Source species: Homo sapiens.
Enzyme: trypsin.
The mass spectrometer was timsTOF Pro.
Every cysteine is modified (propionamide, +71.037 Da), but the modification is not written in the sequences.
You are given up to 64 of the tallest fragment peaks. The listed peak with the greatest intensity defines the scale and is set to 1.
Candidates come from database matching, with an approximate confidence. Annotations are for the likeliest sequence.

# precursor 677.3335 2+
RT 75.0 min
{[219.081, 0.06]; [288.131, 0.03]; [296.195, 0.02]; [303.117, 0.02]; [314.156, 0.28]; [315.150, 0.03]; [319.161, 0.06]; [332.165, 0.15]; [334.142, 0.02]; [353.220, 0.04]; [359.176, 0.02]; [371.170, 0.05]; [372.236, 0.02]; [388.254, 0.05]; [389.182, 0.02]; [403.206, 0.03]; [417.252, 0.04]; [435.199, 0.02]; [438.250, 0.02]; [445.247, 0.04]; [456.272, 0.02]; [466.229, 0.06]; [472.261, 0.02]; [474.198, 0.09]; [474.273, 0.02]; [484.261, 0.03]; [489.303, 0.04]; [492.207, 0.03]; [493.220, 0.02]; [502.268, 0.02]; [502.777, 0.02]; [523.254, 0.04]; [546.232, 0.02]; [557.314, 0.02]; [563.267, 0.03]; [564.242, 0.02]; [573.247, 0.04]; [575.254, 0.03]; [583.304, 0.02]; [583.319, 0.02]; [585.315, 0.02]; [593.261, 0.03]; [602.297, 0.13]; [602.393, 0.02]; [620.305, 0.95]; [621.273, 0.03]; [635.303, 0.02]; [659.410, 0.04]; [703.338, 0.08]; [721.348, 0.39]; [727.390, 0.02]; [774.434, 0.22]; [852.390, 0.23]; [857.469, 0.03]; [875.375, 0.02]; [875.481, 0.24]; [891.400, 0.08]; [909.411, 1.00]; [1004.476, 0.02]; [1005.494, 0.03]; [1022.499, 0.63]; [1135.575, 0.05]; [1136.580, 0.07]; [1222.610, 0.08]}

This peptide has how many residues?
Peptide length = 13 residues.

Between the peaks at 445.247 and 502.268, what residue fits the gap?
Gap of 57.021 observed, consistent with residue mass 57.021 for glycine (G).

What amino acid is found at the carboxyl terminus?
K = lysine.

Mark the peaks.
909.41  y9
620.31  y6
1022.50  y10
721.35  y7
314.16  b3-H2O
852.39  y8
332.17  b3
602.30  y6-H2O
474.20  internal PGFGD
703.34  y7-H2O
1222.61  y12
891.40  y9-H2O
466.23  y4
319.16  y3
219.08  b2
1135.58  y11
417.25  a4
523.25  y5
445.25  b4
484.26  b5-H2O
474.27  a5
1004.48  y10-H2O
502.27  b5

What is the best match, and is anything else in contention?
MSILGMTPGFGDK
Estimated confidence: high

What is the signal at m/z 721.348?
The annotation at m/z 721.348 is y7, which stands for the last 7 residues (TPGFGDK), charge 1+.

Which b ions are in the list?
b2, b3, b4 and b5.

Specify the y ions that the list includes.
y3, y4, y5, y6, y7, y8, y9, y10, y11 and y12.